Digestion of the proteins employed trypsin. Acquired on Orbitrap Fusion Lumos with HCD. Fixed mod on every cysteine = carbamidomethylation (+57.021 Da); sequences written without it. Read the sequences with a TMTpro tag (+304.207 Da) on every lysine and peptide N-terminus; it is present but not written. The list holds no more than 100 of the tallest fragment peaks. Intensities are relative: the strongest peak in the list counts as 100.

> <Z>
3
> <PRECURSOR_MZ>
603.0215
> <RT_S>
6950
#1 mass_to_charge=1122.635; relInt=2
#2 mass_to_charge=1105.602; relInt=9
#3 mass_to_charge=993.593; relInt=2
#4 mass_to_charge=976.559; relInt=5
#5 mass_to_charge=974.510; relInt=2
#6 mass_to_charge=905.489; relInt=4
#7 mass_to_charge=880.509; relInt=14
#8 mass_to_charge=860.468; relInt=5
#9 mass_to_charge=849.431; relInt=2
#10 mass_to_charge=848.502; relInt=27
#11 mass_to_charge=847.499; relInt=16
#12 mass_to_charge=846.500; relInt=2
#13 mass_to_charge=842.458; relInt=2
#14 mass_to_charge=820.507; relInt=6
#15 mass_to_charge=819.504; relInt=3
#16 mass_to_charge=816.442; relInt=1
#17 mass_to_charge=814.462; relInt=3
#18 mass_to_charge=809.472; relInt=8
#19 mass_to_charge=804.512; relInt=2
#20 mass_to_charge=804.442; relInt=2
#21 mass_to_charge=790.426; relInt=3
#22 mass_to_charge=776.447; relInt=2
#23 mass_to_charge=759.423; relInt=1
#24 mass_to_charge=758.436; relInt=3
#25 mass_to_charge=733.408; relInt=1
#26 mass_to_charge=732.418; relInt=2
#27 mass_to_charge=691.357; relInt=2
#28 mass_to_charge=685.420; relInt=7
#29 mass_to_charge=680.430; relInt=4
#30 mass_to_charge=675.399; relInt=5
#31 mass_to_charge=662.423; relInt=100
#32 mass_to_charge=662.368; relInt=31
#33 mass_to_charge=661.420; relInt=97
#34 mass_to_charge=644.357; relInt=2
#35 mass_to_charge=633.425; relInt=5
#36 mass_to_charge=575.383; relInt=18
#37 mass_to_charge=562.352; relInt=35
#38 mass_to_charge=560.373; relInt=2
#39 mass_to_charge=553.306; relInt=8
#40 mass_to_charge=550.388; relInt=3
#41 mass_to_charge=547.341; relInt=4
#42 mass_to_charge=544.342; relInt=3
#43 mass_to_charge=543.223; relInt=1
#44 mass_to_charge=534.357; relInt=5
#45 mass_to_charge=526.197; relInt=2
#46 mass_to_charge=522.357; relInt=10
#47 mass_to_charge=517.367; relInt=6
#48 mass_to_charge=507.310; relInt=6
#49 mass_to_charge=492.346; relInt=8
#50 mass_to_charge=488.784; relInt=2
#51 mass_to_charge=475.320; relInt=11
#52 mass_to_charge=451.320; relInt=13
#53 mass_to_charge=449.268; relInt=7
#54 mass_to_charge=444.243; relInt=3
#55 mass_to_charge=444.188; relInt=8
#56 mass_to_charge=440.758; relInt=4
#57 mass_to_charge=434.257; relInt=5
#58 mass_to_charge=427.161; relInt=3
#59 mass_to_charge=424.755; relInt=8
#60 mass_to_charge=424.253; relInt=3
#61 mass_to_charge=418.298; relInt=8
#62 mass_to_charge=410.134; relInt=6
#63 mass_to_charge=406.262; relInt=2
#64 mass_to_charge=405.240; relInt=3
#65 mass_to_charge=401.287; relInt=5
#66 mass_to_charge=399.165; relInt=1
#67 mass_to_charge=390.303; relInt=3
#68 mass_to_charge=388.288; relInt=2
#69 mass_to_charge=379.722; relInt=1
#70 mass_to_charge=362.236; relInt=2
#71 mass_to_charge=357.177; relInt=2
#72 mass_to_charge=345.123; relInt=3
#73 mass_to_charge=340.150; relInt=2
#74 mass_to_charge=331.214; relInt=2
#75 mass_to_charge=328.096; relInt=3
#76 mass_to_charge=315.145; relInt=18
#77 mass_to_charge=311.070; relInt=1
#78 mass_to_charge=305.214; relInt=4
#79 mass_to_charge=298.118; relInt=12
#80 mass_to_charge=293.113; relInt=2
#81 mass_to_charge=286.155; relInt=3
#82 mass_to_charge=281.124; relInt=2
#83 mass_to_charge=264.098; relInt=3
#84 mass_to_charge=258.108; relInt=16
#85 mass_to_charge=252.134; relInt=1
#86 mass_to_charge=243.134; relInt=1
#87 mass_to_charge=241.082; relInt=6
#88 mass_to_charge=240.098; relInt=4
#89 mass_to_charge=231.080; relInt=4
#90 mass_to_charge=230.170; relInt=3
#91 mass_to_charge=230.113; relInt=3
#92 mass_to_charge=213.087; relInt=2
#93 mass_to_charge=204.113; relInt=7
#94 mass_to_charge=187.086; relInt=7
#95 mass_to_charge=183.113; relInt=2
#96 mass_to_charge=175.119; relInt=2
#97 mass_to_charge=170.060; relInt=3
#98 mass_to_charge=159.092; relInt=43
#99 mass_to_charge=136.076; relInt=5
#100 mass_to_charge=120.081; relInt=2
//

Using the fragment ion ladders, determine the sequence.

Precursor m/z 603.0215 at 3+ works out to 1806.043 Da neutral mass.

The y-ion series, read from the C-terminus, with a start of 19.018 (water plus a proton):
y1 451.320: +432.302 = K(+304.21)
y2 522.357: +71.037 = A
y3 685.420: +163.063 = Y
y4 814.462: +129.042 = E
Taking the last y ion from MH+ leaves 992.59 = an unresolved gap

Here is the b series, read from the N-terminus and starting from a proton (1.007):
b1 418.298: +417.291 = L/I with the terminal +304.21
b2 517.367: +99.069 = V
b3 680.430: +163.063 = Y
b4 809.472: +129.042 = E
b5 880.509: +71.037 = A
b6 993.593: +113.084 = L/I
b7 1122.635: +129.042 = E
Delta mass, final b ion to full peptide (MH+ minus water): 666.40 = an unresolved gap

We match the spectrum to LVYEALEYAK, calculated mass 1806.042 Da. These steps cannot tell L from I.

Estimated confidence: 99%
Peak identities:
| m/z | ion |
|---|---|
| 662.423 | b3-H2O |
| 880.509 | b5 |
| 451.320 | y1 |
| 522.357 | y2 |
| 418.298 | b1 |
| 809.472 | b4 |
| 685.420 | y3 |
| 517.367 | b2 |
| 136.076 | imm(Y) |
| 305.214 | cleaved tag |
| 680.430 | b3 |
| 814.462 | y4 |
| 390.303 | a1 |
| 1122.635 | b7 |
| 993.593 | b6 |